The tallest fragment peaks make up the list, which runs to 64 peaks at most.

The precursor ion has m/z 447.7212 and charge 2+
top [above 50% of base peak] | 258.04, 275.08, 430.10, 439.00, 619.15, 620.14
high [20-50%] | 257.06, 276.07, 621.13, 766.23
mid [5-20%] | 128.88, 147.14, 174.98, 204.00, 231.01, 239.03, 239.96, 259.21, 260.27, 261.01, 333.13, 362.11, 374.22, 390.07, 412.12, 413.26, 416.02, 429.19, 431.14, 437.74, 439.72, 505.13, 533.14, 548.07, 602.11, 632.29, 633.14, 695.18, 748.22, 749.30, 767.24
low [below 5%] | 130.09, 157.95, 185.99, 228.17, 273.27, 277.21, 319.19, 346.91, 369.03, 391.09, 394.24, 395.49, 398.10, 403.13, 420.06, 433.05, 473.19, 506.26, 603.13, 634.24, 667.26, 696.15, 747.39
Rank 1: FKNDDQK
Match confidence: very high
Mods: none | Calculated mass: 893.4243 Da | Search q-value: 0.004 | Neutral mass: 893.428 Da | Specificity: one end was not made by the enzyme | Order not shown by the fragments: N3-D5
Peaks accounted for:
y1: 147.14
y2: 275.08
y5: 619.15
y6: 747.39
y6++: 374.22
b2: 276.07
b5: 620.14
b6: 748.22
y2-H2O: 257.06
b2-H2O: 258.04
a3: 362.11
y3 or b3: 390.07
y4 or b4: 505.13
b5-H2O or y5-NH3: 602.11
parent-H2O++: 439.00
b5 M+1: 621.13

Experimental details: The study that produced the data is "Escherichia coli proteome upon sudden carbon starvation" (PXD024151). Organism of origin: Escherichia coli. Sample details: material: cells. The sample was digested using trypsin. The mass spectrometer used was LTQ Orbitrap Elite, with CID as the fragmentation method. Low-resolution MS/MS; allow 0.5 m/z on fragment masses.